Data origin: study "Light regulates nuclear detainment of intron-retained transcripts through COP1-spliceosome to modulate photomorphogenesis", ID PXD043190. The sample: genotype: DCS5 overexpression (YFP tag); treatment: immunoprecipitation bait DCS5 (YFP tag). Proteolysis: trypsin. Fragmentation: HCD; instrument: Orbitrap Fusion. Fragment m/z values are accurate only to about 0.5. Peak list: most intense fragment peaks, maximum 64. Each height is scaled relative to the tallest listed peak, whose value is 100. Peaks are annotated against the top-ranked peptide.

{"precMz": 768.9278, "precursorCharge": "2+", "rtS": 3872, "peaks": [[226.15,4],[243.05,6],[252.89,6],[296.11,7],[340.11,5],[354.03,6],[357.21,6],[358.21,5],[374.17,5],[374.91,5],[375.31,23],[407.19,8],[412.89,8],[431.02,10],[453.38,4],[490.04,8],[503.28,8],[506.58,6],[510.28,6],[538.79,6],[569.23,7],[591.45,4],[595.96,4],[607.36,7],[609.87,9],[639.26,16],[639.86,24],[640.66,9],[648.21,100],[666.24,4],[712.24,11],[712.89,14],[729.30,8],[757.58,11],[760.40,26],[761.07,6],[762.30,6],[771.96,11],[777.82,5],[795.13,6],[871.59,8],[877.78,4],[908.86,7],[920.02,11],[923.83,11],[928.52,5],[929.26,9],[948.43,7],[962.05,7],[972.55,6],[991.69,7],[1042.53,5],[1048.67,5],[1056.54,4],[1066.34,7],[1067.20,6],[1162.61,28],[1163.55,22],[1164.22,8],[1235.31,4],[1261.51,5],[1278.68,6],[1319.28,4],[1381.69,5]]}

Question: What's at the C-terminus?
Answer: Arginine [R].

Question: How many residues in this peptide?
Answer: It has 14 residues.

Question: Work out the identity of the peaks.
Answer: {"b2+": 243.05, "b3+": 340.11, "y3-H2O+": 357.21, "y3+": 375.31, "b4+": 453.38, "y4+": 490.04, "b5-H2O+": 591.45, "y12++": 648.21, "y7-NH3+": 757.58, "y8+": 871.59, "y9+": 928.52, "b11+": 1162.61, "b11+ M+1": 1163.55}

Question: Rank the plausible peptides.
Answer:
1) LEPLRGPNGLDLSR: firm

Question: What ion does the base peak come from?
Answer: m/z 648.21 is identified as y12++, representing the last 12 residues (PLRGPNGLDLSR), charge 2+.

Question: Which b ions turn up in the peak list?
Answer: b2, b3, b4 and b11.